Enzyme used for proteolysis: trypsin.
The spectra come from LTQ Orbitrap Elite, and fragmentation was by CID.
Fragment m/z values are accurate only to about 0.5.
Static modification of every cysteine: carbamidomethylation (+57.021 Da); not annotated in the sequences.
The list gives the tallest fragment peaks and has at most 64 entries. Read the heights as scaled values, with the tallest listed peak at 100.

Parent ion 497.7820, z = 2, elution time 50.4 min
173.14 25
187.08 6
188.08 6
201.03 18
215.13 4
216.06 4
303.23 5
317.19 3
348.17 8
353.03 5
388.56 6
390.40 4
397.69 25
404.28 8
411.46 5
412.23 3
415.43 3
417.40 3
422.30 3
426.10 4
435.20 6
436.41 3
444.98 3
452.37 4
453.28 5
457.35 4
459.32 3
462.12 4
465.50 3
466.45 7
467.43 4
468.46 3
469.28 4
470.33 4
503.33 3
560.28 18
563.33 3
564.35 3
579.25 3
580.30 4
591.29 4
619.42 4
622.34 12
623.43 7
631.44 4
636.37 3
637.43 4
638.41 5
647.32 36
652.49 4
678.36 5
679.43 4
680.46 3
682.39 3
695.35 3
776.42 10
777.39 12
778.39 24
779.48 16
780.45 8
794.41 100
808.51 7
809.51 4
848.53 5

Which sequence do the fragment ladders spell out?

Since the precursor at m/z 497.7820 has charge 2+, its neutral mass is 993.549 Da.

In the y series, reading runs from the C-terminus and begins at water plus a proton (19.018):
y(n) 317.19: +298.17 = an open gap
y(n) 404.28: +87.09 = S
y(n) 503.33: +99.05 = V
y(n) 560.28: +56.95 = G
y(n) 647.32: +87.04 = S
y(n) 794.41: +147.09 = F
How far from the last y ion to MH+? 200.15 = a gap that could be A + E, or L/I + S, or T + V

Starting from a proton (1.007), the b series reads from the N-terminus:
b2 201.03: +200.02 = a gap that could be A + E, or L/I + S, or T + V
b3 348.17: +147.14 = F
b4 435.20: +87.03 = S
b(n) 591.29: +156.09 = a gap that could be R, or G + V
b(n) 678.36: +87.07 = S
b(n) 848.53: +170.17 = a gap that could be A + V, or G + L/I
Taking water and the last b ion from MH+ leaves 128.02 = K/Q

Together the steps give [gap 200.02]FSGVS[gap 170.17](K/Q), with each open stretch written as its mass.

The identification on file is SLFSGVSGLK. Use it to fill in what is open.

SL accounts for the 200.02 gap (calc. 200.116).
GL accounts for the 170.17 gap (calc. 170.106).
Total: 993.549 Da calculated, 993.549 Da from the precursor.

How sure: 99%
Peak identities: {"173.14": "a2", "201.03": "b2", "317.19": "y3", "348.17": "b3", "397.69": "y8++", "404.28": "y4", "435.20": "b4", "503.33": "y5", "560.28": "y6", "563.33": "a6", "591.29": "b6", "647.32": "y7", "678.36": "b7", "776.42": "y8-H2O", "777.39": "y8-NH3", "794.41": "y8", "848.53": "b9"}